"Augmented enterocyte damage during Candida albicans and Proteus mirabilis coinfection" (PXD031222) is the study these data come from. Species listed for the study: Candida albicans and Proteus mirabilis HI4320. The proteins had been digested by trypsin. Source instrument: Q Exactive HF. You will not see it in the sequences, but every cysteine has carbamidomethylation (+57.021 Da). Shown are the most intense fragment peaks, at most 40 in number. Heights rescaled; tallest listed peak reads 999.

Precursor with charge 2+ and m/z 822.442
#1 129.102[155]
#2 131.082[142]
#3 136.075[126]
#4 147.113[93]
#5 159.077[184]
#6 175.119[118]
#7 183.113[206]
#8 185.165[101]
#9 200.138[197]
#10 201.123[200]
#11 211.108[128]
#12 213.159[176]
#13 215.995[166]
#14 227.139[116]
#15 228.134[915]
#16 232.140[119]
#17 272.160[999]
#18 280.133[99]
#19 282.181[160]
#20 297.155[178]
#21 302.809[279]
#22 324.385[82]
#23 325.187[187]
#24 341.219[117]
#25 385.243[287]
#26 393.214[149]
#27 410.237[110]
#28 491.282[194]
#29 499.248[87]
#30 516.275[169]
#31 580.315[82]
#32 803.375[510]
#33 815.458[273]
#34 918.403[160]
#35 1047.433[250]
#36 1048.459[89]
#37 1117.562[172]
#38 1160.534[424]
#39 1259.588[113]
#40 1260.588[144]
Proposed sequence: LNLSVGGGMPVQSSVAK - fairly high, 90%
Mods: none
Chemical formula: C70H122N20O23S
Share of listed intensity explained: 33%
Cleavages seen: 6 of 16
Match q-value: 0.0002
Source protein: Long-chain-fatty-acid--CoA ligase (fadD, B4EVV3)
Neutral mass: 1642.869 Da
Peak labels: 228.134 b2 | 815.458 y8 | 201.123 y2-17 | 200.138 a2 | 491.282 y5 | 325.187 internal PVQ | 1117.562 y12 | 129.102 y1-18 | 211.108 b2-17 | 341.219 b3 | 410.237 b4-18 | 147.113 y1 | 499.248 internal PVQSS
Probably mixed in: SAILVLEDGTEFHGR (2+, m/z 822.42): 159.077 b2 | 175.119 y1 | 232.140 y2 | 272.160 b3 | 385.243 b4 | 803.375 y7 | 918.403 y8 | 1160.534 y10